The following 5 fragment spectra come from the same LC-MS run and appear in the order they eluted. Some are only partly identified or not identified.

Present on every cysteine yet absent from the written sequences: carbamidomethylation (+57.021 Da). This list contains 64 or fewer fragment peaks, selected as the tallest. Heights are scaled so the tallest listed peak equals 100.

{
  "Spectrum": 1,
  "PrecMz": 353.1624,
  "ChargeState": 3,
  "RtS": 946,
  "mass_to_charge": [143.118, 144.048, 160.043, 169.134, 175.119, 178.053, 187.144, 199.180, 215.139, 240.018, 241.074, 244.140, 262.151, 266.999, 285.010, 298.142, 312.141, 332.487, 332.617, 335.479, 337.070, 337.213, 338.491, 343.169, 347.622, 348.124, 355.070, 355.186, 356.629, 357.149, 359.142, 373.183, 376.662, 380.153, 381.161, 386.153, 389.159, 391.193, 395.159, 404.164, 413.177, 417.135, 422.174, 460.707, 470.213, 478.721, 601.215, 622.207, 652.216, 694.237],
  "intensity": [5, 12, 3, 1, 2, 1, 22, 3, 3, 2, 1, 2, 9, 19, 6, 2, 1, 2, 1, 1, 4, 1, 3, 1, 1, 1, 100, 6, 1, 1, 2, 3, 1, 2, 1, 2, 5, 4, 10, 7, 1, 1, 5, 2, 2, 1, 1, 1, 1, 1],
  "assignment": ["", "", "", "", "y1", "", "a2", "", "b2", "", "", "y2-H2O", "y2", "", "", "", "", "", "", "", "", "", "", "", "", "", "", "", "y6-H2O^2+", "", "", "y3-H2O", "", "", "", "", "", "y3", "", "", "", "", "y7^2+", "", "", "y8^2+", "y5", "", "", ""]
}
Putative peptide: TLLEGEESR plus an aluminium ion in place of three protons (+23.958 Da), site not determined, fair

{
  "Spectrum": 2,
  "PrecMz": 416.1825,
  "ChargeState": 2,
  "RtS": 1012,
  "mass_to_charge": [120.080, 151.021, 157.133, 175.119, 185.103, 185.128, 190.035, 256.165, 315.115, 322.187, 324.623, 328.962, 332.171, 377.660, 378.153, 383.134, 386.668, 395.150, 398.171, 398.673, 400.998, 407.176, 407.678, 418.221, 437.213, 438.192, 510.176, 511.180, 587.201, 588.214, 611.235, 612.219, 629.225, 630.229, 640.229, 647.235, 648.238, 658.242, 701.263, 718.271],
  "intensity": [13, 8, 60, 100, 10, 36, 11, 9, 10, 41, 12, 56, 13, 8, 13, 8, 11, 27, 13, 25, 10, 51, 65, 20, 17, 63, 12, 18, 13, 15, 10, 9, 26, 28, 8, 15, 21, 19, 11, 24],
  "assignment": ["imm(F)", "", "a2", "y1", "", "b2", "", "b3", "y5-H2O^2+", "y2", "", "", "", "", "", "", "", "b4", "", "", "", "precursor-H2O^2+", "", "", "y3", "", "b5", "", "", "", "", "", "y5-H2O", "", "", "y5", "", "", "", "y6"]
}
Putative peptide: LAADDFR, carrying an aluminium ion in place of three protons (+23.958 Da) at an undetermined site, good

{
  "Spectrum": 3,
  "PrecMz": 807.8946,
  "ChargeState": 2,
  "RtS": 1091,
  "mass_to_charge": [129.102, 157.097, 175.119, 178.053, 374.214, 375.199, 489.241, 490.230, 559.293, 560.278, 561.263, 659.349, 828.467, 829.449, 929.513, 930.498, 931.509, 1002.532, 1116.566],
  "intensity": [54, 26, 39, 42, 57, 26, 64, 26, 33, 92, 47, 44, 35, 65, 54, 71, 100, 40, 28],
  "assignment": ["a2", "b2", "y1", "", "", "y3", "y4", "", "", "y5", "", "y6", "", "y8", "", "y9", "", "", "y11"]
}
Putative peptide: GVGNGNDATGLVANAQ(deam)R, tentative; else GVGNGNDATGLVAN(deam)AQR, tentative

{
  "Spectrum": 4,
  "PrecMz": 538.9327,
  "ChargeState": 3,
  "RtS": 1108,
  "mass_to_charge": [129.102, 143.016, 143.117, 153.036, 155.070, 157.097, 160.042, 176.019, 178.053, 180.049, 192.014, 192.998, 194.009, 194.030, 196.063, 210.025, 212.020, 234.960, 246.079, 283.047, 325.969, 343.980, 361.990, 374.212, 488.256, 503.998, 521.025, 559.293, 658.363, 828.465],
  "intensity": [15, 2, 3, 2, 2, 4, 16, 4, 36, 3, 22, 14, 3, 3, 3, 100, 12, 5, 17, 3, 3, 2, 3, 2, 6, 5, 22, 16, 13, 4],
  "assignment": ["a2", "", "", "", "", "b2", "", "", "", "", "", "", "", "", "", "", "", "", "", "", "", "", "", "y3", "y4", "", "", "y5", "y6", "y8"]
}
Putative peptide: GVGN(deam)GNDATGLVANAQR, fair; else GVGNGN(deam)DATGLVANAQR, speculative

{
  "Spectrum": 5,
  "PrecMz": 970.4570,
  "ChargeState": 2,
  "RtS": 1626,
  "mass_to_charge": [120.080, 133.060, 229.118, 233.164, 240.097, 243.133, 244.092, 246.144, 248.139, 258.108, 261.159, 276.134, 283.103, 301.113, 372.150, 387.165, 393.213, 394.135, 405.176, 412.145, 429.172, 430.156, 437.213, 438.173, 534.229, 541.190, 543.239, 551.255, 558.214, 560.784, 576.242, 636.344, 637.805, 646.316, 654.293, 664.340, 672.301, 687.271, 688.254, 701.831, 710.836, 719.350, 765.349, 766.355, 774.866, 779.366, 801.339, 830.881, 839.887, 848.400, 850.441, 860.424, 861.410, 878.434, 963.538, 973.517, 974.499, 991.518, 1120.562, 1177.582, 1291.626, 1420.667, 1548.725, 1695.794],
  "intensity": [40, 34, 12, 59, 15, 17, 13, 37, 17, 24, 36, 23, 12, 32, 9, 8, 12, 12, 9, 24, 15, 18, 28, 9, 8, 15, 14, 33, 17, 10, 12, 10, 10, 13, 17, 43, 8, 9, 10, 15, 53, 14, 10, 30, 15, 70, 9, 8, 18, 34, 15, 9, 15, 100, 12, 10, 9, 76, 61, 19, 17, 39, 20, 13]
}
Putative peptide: not identified

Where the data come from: Proteins briefly run into SDS-PAGE, excised as a single band, trypsin-digested; peptides analysed by LC-MS/MS on an Orbitrap Astral. Proteolysis: trypsin. Acquired on Orbitrap Astral.